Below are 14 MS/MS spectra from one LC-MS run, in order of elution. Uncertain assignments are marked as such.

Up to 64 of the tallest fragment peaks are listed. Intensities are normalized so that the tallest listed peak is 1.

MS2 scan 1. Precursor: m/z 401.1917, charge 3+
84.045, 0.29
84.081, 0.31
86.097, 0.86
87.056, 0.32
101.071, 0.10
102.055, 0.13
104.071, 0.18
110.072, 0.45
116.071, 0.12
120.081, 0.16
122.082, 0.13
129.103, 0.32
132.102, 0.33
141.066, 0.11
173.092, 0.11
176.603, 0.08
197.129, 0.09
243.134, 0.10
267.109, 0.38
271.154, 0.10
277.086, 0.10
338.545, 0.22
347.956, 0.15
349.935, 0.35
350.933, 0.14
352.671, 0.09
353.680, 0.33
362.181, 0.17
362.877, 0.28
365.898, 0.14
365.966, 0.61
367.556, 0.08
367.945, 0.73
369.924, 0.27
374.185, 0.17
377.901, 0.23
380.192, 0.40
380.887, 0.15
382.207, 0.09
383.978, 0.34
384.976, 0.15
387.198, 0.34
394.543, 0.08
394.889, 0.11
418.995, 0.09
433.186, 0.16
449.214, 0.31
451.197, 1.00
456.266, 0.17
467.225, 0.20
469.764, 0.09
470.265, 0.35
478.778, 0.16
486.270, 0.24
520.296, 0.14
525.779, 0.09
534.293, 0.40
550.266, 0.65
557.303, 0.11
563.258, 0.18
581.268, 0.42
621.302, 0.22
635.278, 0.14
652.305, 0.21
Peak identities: 451.197 -> y_3, 550.266 -> y_4, 621.302 -> y_5, 267.109 -> b_2, 380.192 -> b_3, 467.225 -> b_4, 581.268 -> b_5, 652.305 -> b_6, 277.086 -> y_2-18, 387.198 -> y_3-64, 433.186 -> y_3-18, 486.270 -> y_4-64, 557.303 -> y_5-64, 362.181 -> b_3-18, 449.214 -> b_4-18, 563.258 -> b_5-18, 635.278 -> b_6-17, 84.045 -> E-18 immonium, 86.097 -> L/I immonium, 87.056 -> N immonium, 102.055 -> E immonium, 110.072 -> H immonium
Call: HEISNAVREM[Oxidation]
Est. probability: 0.99
Explained intensity: 46%
Cleavages seen: 6 of 9
Protein match: Dehydrodolichyl diphosphate synthase complex subunit DHDDS (DHDDS, Q86SQ9)
Position in protein: 160-169

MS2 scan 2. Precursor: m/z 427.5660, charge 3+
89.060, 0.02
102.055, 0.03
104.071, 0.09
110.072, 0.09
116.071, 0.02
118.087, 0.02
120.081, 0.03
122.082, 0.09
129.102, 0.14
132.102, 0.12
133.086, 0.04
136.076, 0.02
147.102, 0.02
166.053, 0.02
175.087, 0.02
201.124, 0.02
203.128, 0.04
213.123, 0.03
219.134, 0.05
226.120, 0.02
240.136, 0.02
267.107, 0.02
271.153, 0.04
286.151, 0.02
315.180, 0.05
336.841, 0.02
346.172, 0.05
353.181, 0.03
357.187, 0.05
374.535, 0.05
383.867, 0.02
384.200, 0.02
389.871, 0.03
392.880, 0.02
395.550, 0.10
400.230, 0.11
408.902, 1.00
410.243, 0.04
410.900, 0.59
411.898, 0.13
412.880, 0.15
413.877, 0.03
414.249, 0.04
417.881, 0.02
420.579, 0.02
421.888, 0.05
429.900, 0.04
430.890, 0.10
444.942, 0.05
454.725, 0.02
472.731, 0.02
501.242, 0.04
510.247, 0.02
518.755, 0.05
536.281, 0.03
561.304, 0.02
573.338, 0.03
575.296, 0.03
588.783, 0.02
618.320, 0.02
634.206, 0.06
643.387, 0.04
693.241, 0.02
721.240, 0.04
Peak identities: 132.102 -> y_1, 643.387 -> y_5, 286.151 -> b_2, 501.242 -> b_4, 454.725 -> b_7^2, 518.755 -> b_8^2, 575.296 -> b_9^2, 510.247 -> b_8-17^2, 421.888 -> parent-17^3, 102.055 -> E immonium, 110.072 -> H immonium
Call: RESQHNRQLL
Est. probability: 0.90
Explained intensity: 12%
Cleavages seen: 6 of 9
Protein match: Protein SFI1 homolog (SFI1, A8K8P3)
Position in protein: 675-684

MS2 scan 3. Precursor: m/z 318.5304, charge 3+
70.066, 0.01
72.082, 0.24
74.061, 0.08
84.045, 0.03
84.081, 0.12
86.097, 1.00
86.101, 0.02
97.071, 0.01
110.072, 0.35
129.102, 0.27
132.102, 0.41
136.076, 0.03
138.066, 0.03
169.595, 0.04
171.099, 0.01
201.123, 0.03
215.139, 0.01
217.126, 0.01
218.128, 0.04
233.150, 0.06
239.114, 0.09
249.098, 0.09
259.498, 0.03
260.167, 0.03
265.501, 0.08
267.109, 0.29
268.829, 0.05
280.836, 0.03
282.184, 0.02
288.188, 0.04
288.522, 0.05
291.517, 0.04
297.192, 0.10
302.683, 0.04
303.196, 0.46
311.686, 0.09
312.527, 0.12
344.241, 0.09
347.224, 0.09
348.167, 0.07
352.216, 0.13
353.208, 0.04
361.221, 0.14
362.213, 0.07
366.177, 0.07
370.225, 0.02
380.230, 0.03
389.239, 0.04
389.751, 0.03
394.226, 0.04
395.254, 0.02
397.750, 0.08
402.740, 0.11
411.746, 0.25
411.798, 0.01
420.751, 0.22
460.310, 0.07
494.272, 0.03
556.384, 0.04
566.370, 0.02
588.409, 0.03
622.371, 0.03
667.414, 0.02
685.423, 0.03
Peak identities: 132.102 -> y_1, 233.150 -> y_2, 460.310 -> y_4, 588.409 -> y_5, 344.241 -> y_6^2, 267.109 -> b_2, 366.177 -> b_3, 494.272 -> b_4, 622.371 -> b_5, 311.686 -> b_5^2, 361.221 -> b_6^2, 411.746 -> b_7^2, 215.139 -> y_2-18, 249.098 -> b_2-18, 348.167 -> b_3-18, 302.683 -> b_5-18^2, 352.216 -> b_6-18^2, 402.740 -> b_7-18^2, 239.114 -> a_2, 312.527 -> parent-18^3, 201.123 -> internal VT, 72.082 -> V immonium, 74.061 -> T immonium, 84.045 -> E-18 immonium, 84.081 -> K-17 immonium, 86.097 -> L/I immonium, 110.072 -> H immonium
Call: HEVKKVTL
Est. probability: 0.99
Explained intensity: 65%
Cleavages seen: 6 of 7
Protein match: Apoptotic chromatin condensation inducer in the nucleus (ACIN1, Q9UKV3)
Position in protein: 966-973

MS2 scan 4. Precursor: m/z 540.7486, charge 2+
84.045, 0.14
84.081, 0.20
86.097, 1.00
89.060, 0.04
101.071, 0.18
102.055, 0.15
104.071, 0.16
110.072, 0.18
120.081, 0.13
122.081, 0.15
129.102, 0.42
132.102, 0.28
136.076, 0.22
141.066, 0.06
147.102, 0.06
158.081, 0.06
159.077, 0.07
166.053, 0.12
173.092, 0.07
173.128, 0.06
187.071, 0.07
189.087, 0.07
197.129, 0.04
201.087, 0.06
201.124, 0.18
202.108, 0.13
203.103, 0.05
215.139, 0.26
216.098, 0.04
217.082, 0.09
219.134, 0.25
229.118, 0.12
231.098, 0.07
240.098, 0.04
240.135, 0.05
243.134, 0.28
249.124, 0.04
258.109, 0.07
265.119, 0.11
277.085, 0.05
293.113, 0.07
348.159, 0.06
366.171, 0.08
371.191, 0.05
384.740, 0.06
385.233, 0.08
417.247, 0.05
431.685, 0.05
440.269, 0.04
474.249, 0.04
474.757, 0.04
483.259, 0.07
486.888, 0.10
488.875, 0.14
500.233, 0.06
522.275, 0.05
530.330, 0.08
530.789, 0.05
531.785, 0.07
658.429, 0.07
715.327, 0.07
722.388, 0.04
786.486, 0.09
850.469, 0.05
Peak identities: 132.102 -> y_1, 219.134 -> y_2, 366.171 -> y_3, 243.134 -> b_2, 371.191 -> b_3, 500.233 -> b_4, 715.327 -> b_6, 201.124 -> y_2-18, 348.159 -> y_3-18, 215.139 -> a_2, 84.045 -> E-18 immonium, 86.097 -> L/I immonium, 101.071 -> Q immonium, 102.055 -> E immonium
Call: IEQESQM[Oxidation]SL
Est. probability: 0.99
Explained intensity: 41%
Cleavages seen: 6 of 8
Protein match: PMS1 protein homolog 1 (PMS1, P54277)
Position in protein: 639-647

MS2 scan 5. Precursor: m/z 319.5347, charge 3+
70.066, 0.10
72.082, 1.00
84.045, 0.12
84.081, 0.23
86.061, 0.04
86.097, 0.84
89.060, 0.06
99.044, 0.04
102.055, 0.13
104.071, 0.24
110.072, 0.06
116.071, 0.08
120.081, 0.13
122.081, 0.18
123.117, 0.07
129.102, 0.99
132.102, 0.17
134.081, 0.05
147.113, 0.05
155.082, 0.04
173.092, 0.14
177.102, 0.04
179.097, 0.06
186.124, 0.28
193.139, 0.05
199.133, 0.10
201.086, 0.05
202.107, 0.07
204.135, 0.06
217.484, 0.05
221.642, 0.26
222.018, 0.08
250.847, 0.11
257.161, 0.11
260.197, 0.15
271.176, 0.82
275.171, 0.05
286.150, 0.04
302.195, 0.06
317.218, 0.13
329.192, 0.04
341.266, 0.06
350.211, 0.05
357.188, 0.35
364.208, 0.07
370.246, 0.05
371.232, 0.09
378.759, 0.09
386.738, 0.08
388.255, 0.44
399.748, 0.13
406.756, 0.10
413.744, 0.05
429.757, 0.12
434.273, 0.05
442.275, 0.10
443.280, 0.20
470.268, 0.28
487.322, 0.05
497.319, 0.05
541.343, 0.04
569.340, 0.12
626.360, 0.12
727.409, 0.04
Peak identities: 132.102 -> y_1, 260.197 -> y_2, 317.218 -> y_3, 388.255 -> y_4, 487.322 -> y_5, 378.759 -> y_7^2, 443.280 -> y_8^2, 201.086 -> b_2, 357.188 -> b_3, 179.097 -> b_3^2, 470.268 -> b_4, 569.340 -> b_5, 371.232 -> y_4-17, 370.246 -> y_7-17^2, 434.273 -> y_8-18^2, 173.092 -> a_2, 329.192 -> a_3, 442.275 -> a_4, 541.343 -> a_5, 186.124 -> internal GK, 257.161 -> internal AGK, 286.150 -> internal ER, 72.082 -> V immonium, 84.045 -> E-18 immonium, 84.081 -> K-17 immonium, 86.097 -> L/I immonium, 102.055 -> E immonium
Call: AERLVAGKL
Est. probability: 0.99
Explained intensity: 53%
Cleavages seen: 8 of 8
Protein match: Dolichyl-diphosphooligosaccharide--protein glycosyltransferase subunit 1 (RPN1, P04843)
Position in protein: 569-577

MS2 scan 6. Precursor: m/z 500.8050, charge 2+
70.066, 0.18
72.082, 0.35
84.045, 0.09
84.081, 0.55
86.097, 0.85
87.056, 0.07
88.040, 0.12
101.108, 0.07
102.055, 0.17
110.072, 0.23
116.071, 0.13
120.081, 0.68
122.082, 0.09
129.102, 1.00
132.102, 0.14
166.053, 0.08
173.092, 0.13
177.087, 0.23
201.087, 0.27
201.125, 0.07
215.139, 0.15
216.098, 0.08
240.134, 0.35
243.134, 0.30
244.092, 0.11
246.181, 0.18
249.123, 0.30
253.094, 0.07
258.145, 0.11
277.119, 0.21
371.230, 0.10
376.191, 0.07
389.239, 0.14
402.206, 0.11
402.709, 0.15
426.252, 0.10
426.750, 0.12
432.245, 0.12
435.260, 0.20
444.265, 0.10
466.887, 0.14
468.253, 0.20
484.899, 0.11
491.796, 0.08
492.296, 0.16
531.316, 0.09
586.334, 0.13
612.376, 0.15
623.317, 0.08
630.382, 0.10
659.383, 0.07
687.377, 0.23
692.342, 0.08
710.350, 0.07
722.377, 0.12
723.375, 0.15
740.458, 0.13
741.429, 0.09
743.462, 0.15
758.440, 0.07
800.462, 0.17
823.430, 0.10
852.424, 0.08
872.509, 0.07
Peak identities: 132.102 -> y_1, 389.239 -> y_3, 630.382 -> y_5, 743.462 -> y_6, 872.509 -> y_7, 258.145 -> b_2, 371.230 -> b_3, 612.376 -> b_5, 740.458 -> b_6, 435.260 -> b_7^2, 243.134 -> y_2-18, 240.134 -> b_2-18, 426.252 -> b_7-18^2, 426.750 -> b_7-17^2, 101.108 -> a_1, 491.796 -> parent-18^2, 492.296 -> parent-17^2, 84.045 -> E-18 immonium, 84.081 -> K-17 immonium, 86.097 -> L/I immonium, 102.055 -> E immonium
Call: KEILQKEL
Est. probability: 0.65
Not ruled out: KELIQKEL (0.30)

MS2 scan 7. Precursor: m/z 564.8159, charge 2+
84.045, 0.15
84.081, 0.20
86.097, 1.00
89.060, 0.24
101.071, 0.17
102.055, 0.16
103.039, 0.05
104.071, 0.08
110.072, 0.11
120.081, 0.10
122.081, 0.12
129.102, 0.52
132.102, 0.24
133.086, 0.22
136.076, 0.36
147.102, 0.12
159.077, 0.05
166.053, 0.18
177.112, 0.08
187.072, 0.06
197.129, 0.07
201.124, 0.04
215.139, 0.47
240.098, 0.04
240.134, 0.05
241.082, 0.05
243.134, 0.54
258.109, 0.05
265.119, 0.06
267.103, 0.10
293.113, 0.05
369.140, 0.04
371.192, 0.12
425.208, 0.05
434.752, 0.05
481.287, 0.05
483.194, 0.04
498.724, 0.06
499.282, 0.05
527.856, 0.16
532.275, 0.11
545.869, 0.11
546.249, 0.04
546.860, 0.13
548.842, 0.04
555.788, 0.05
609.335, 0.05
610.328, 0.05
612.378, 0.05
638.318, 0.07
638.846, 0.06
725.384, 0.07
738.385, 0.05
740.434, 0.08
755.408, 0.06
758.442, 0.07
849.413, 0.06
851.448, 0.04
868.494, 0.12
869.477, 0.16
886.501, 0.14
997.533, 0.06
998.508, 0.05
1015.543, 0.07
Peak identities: 132.102 -> y_1, 758.442 -> y_6, 886.501 -> y_7, 1015.543 -> y_8, 243.134 -> b_2, 371.192 -> b_3, 499.282 -> b_4, 612.378 -> b_5, 740.434 -> b_6, 868.494 -> b_7, 434.752 -> b_7^2, 997.533 -> b_8, 869.477 -> y_7-17, 998.508 -> y_8-17, 215.139 -> a_2, 240.098 -> internal EQ-18, 258.109 -> internal EQ, 84.045 -> E-18 immonium, 84.081 -> K-17 immonium, 86.097 -> L/I immonium, 101.071 -> Q immonium, 102.055 -> E immonium
Call: LEQKIQQEL
Est. probability: 0.90
Not ruled out: LEQERVIEL (0.05)
Explained intensity: 49%
Cleavages seen: 8 of 8
Protein match: Charged multivesicular body protein 4a (CHMP4A, Q9BY43)
Position in protein: 40-48

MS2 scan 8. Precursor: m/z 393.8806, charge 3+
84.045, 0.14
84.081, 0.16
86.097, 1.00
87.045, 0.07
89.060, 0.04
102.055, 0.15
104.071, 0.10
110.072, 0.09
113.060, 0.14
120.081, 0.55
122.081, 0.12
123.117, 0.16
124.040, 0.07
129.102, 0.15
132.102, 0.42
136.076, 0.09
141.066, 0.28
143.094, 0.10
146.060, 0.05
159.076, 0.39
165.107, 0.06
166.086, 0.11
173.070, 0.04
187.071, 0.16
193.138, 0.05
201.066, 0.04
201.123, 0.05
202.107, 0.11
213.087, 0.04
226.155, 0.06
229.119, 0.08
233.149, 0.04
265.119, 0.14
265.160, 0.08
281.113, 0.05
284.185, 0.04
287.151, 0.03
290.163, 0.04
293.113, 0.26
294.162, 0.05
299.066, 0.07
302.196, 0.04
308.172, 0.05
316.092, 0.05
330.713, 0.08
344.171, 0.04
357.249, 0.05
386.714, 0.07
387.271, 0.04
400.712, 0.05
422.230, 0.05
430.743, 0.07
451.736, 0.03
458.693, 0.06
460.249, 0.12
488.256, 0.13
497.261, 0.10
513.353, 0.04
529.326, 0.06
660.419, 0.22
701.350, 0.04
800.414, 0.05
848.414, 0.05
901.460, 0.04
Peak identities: 132.102 -> y_1, 233.149 -> y_2, 701.350 -> b_6, 800.414 -> b_7, 400.712 -> b_7^2, 84.045 -> E-18 immonium, 84.081 -> K-17 immonium, 86.097 -> L/I immonium, 102.055 -> E immonium, 120.081 -> F immonium
Call: KEKEGEVFTL
Est. probability: 0.90
Explained intensity: 35%
Cleavages seen: 4 of 9
Protein match: Centrosomal protein of 290 kDa (CEP290, O15078)
Position in protein: 1930-1939

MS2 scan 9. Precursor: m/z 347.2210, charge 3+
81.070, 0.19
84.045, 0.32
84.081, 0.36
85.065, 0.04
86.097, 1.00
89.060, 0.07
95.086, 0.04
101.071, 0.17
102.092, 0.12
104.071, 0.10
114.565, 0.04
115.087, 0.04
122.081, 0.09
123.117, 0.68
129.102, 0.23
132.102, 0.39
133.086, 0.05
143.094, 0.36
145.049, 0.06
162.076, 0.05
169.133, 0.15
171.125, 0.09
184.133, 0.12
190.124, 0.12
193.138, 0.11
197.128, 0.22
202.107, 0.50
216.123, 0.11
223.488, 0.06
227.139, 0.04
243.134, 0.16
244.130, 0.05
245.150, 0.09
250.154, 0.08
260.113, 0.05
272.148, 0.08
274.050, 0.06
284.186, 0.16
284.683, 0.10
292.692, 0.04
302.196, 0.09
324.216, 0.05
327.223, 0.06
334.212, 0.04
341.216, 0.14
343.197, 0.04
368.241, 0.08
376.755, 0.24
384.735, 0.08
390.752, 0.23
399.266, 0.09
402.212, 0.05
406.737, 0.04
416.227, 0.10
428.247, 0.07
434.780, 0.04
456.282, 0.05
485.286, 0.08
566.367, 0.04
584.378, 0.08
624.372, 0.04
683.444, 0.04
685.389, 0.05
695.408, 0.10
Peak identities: 132.102 -> y_1, 456.282 -> y_4, 244.130 -> b_2, 343.197 -> b_3, 584.378 -> b_5, 292.692 -> b_5^2, 341.216 -> b_6^2, 390.752 -> b_7^2, 243.134 -> y_2-17, 566.367 -> b_5-18, 84.045 -> Q-17 immonium, 84.081 -> K-17 immonium, 86.097 -> L/I immonium, 101.071 -> Q immonium
Call: KDVKLPVQL
Est. probability: 0.99
Explained intensity: 35%
Cleavages seen: 6 of 8
Protein match: Stomatin (STOM, P27105)
Position in protein: 195-203

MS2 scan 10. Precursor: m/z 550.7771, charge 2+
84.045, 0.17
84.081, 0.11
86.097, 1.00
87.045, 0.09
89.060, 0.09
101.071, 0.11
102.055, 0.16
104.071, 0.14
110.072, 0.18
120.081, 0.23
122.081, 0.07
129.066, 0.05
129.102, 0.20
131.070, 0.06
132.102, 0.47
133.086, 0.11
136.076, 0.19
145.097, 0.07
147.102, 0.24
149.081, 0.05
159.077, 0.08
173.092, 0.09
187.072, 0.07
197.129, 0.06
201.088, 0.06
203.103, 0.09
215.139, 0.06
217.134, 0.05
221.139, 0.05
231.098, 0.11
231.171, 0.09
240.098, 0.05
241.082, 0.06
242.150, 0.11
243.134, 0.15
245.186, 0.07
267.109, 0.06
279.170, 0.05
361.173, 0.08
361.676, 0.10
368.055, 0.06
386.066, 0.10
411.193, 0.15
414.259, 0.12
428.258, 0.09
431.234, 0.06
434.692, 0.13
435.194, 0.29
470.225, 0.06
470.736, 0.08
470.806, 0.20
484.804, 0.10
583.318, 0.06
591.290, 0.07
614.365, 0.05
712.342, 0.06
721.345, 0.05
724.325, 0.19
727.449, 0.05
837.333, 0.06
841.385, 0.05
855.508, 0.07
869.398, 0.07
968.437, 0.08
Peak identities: 132.102 -> y_1, 241.082 -> b_2, 470.225 -> b_4, 583.318 -> b_5, 712.342 -> b_6, 841.385 -> b_7, 242.150 -> y_2-18, 243.134 -> y_2-17, 84.045 -> a_1, 84.081 -> K-17 immonium, 86.097 -> L/I immonium, 101.071 -> Q immonium, 102.055 -> E immonium
Call: [Gln->pyro-Glu]-QEKTIEEQL
Est. probability: 0.99
Explained intensity: 34%
Cleavages seen: 6 of 8
Protein match: PALM2-AKAP2 fusion protein (PALM2AKAP2, Q9Y2D5)
Position in protein: 477-485

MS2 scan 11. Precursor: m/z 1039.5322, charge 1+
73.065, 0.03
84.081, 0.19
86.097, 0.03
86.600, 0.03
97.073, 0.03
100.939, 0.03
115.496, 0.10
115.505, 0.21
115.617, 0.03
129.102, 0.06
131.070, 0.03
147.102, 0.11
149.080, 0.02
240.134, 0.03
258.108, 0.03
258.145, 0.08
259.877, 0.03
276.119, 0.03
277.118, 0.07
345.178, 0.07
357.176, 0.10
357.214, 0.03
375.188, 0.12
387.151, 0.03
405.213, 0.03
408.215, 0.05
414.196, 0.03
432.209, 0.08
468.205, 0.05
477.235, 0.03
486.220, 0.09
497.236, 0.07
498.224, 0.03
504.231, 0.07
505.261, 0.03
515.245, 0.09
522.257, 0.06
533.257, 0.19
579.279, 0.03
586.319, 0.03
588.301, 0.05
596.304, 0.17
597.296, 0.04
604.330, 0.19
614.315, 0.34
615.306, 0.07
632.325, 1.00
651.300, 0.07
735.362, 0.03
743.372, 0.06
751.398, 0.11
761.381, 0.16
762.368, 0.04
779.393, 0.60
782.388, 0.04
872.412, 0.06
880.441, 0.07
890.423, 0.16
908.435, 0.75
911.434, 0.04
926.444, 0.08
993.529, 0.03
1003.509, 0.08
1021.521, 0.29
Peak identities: 408.215 -> y_3, 782.388 -> y_7, 911.434 -> y_8, 258.145 -> b_2, 345.178 -> b_3, 432.209 -> b_4, 533.257 -> b_5, 632.325 -> b_6, 779.393 -> b_7, 908.435 -> b_8, 414.196 -> b_4-18, 515.245 -> b_5-18, 614.315 -> b_6-18, 761.381 -> b_7-18, 762.368 -> b_7-17, 890.423 -> b_8-18, 505.261 -> a_5, 604.330 -> a_6, 751.398 -> a_7, 880.441 -> a_8, 1021.521 -> parent-18, 258.108 -> internal SST-18, 276.119 -> internal SST, 277.118 -> internal FE, 375.188 -> internal SSTV, 477.235 -> internal TVFE, 84.081 -> K-17 immonium, 86.097 -> L/I immonium
Call: KESSTVFEL
Est. probability: 0.99
Explained intensity: 70%
Cleavages seen: 8 of 8
Protein match: Elongin-B (ELOB, Q15370)
Position in protein: 19-27

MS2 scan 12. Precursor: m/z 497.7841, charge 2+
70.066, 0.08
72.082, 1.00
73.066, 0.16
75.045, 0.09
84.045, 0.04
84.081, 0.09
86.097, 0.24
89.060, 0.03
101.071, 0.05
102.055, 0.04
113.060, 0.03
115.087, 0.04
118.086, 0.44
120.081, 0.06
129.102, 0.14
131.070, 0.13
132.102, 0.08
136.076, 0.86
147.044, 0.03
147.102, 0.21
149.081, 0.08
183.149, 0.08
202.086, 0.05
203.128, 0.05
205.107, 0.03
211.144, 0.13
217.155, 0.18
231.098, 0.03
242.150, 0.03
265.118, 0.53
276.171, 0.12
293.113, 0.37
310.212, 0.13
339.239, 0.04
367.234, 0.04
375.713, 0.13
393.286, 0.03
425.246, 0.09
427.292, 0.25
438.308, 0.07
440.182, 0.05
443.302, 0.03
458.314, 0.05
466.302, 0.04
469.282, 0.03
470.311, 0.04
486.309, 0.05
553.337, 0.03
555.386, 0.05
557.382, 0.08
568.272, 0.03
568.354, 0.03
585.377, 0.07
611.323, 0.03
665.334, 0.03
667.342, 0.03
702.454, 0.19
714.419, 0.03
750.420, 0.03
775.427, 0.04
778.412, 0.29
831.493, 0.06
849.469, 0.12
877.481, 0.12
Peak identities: 118.086 -> y_1, 217.155 -> y_2, 427.292 -> y_4, 555.386 -> y_5, 702.454 -> y_6, 831.493 -> y_7, 293.113 -> b_2, 440.182 -> b_3, 568.272 -> b_4, 665.334 -> b_5, 778.412 -> b_6, 877.481 -> b_7, 265.118 -> a_2, 750.420 -> a_6, 183.149 -> internal PI-28, 211.144 -> internal PI, 276.171 -> internal FK, 310.212 -> internal PIV, 339.239 -> internal KPI, 438.308 -> internal KPIV, 486.309 -> internal FKPI, 70.066 -> P immonium, 72.082 -> V immonium, 84.045 -> E-18 immonium, 84.081 -> K-17 immonium, 86.097 -> L/I immonium, 102.055 -> E immonium, 120.081 -> F immonium, 136.076 -> Y immonium
Call: YEFKPIVV
Est. probability: 0.99
Explained intensity: 72%
Cleavages seen: 7 of 7
Protein match: Zinc finger E-box-binding homeobox 1 (ZEB1, P37275)
Position in protein: 353-360

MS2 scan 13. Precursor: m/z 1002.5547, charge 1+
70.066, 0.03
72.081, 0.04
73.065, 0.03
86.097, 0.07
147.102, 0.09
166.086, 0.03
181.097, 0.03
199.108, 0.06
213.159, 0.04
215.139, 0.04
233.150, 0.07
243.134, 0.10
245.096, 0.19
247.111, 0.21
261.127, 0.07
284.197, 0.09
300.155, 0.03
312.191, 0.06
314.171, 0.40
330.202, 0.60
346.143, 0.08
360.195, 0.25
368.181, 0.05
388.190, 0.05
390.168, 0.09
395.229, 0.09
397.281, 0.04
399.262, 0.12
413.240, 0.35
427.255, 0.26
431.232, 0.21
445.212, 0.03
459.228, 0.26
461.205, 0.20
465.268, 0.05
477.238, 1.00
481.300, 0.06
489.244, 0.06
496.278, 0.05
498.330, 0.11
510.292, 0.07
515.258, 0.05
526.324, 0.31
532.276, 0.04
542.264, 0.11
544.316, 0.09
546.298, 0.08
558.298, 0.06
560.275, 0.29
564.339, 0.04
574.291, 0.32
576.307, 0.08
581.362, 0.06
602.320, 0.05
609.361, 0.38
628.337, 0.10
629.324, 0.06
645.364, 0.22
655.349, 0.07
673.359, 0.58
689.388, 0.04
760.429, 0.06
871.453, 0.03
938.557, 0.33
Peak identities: 233.150 -> y_2, 330.202 -> y_3, 477.238 -> y_4, 576.307 -> y_5, 689.388 -> y_6, 760.429 -> y_7, 243.134 -> b_2, 314.171 -> b_3, 427.255 -> b_4, 526.324 -> b_5, 673.359 -> b_6, 871.453 -> b_8, 312.191 -> y_3-18, 413.240 -> y_4-64, 459.228 -> y_4-18, 558.298 -> y_5-18, 609.361 -> b_6-64, 655.349 -> b_6-18, 215.139 -> a_2, 399.262 -> a_4, 498.330 -> a_5, 645.364 -> a_6, 938.557 -> parent-64, 181.097 -> internal PT-18, 199.108 -> internal PT, 213.159 -> internal LV, 245.096 -> internal M[Oxidation]P, 247.111 -> internal VM[Oxidation], 284.197 -> internal ALV, 346.143 -> internal M[Oxidation]PT, 360.195 -> internal LVM[Oxidation], 431.232 -> internal ALVM[Oxidation], 445.212 -> internal VM[Oxidation]PT, 70.066 -> P immonium, 72.081 -> V immonium, 86.097 -> L/I immonium
Call: LEALVM[Oxidation]PTL
Est. probability: 0.99
Explained intensity: 74%
Cleavages seen: 7 of 8
Protein match: Serine/threonine-protein phosphatase 2A 65 kDa regulatory subunit A alpha isoform (PPP2R1A, P30153)
Position in protein: 240-248

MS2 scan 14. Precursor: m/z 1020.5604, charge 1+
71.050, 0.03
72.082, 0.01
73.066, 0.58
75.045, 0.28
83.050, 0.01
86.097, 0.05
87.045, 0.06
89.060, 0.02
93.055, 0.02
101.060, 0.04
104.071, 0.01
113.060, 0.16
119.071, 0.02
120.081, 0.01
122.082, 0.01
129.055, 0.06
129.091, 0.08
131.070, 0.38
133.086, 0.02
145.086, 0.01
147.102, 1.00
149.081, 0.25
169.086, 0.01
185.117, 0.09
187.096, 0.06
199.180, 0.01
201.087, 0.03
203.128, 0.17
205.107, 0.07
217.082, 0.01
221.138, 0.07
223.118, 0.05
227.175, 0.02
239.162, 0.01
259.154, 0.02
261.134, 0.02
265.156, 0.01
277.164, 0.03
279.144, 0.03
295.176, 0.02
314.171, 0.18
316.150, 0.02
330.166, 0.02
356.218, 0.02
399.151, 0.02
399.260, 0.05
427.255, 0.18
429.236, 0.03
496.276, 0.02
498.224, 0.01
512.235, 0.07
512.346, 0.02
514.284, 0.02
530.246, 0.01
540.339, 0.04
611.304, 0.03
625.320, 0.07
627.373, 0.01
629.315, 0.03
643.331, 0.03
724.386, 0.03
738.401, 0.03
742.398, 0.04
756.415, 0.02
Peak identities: 265.156 -> y_2, 201.087 -> b_2, 314.171 -> b_3, 427.255 -> b_4, 540.339 -> b_5, 627.373 -> b_6, 756.415 -> b_7, 738.401 -> b_7-18, 399.260 -> a_4, 512.346 -> a_5, 72.082 -> V immonium, 86.097 -> L/I immonium, 120.081 -> F immonium
Call: AELIISEVF
Est. probability: 0.90
Explained intensity: 13%
Cleavages seen: 6 of 8
Protein match: Protein mono-ADP-ribosyltransferase PARP14 (PARP14, Q460N5)
Position in protein: 1145-1153

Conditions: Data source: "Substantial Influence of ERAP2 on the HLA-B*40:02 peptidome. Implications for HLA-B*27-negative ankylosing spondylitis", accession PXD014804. The sample was obtained from Homo sapiens. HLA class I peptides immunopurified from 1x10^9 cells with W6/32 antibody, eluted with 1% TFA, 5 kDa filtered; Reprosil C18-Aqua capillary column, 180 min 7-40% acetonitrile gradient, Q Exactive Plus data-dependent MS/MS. Experimental condition: strain: HMy2.C1R transfected with HLA-B*40:02; material: B lymphoblastoid cells; extract: HLA class I-bound peptides (W6/32 immunoaffinity, acid elution). The experiment did not involve protease digestion of the sample. Fragmentation method: HCD.